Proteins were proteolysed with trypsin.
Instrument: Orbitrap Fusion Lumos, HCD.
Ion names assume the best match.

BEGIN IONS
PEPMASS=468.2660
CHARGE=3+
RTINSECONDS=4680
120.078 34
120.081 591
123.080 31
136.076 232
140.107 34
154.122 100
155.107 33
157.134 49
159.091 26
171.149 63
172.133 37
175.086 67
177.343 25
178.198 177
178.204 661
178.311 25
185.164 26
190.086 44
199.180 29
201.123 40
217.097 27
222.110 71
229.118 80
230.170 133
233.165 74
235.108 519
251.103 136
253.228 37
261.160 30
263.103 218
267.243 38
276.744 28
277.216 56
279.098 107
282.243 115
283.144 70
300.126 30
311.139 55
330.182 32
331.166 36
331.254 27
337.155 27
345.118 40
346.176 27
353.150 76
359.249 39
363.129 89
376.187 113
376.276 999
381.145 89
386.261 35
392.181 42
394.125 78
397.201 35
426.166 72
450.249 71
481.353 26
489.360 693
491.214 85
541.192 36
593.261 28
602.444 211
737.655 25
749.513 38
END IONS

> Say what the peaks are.
376.28 = y1 | 489.36 = y2 | 602.44 = y3 | 749.51 = y4 | 263.10 = b2 | 376.19 = b3 | 491.21 = b4 | 359.25 = y1-NH3 | 235.11 = a2 | 201.12 = internal-ID-CO | 229.12 = internal-ID | 233.17 = internal-FI-CO | 251.10 = internal-DY-CO | 261.16 = internal-FI | 279.10 = internal-DY | 283.14 = internal-YF-CO | 311.14 = internal-YF | 392.18 = internal-IDY | 426.17 = internal-DYF | 120.08 = imm F | 136.08 = imm Y | 230.17 = intact tag

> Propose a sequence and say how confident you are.
* DFIDYFLIK(+229.16)	0.99